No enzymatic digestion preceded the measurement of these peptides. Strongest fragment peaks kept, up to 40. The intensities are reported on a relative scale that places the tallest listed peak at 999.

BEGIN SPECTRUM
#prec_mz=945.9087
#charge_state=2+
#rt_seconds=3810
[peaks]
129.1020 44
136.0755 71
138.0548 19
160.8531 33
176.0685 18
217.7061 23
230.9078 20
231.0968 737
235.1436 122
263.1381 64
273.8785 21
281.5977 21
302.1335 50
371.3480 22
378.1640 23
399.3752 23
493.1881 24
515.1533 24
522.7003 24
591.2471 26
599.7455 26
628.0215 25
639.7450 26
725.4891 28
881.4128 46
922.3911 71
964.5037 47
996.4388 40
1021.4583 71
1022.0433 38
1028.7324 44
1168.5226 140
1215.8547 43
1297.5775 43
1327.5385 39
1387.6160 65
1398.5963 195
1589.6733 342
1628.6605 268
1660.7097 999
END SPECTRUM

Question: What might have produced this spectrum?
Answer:
1) YVDDTEFVRFDSDAPD [0.99]

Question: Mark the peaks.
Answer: [(136.0755, "Y immonium"), (231.0968, "y2"), (235.1436, "a2"), (263.1381, "b2"), (302.1335, "y3"), (378.1640, "b3"), (493.1881, "b4"), (922.3911, "y8"), (1021.4583, "y9"), (1168.5226, "y10"), (1297.5775, "y11"), (1387.6160, "b11"), (1398.5963, "y12"), (1589.6733, "b13"), (1628.6605, "y14"), (1660.7097, "b14")]

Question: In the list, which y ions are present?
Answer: y2, y3, y8, y9, y10, y11, y12 and y14.